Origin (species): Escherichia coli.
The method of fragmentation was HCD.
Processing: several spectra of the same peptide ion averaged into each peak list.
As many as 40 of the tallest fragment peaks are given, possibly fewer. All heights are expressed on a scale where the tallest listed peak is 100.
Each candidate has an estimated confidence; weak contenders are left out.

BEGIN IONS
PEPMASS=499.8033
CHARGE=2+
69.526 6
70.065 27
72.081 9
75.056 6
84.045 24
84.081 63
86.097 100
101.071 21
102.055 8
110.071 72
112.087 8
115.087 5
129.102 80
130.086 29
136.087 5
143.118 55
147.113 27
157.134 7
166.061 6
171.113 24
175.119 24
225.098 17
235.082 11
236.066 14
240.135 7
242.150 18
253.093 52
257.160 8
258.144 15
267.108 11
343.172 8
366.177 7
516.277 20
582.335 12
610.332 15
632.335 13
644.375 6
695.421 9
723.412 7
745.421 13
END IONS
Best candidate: GIAIKPTGNK [confident]
Formula: C44H79N13O13; Monoisotopic mass: 997.5920 Da; Matched intensity: 52%; From protein: PTS system glucose-specific EIIA component (crr, P69783); Position in protein: 50-59; Species: Escherichia coli; Stretches of unproven order: G1-I2, P6-N9
Peaks accounted for:
147.113 → y1
516.277 → y5
644.375 → y6
171.113 → b2
242.150 → b3
129.102 → y1-H2O
130.086 → y1-NH3
143.118 → a2
70.065 → imm P
84.081 → imm K-NH3
86.097 → imm L/I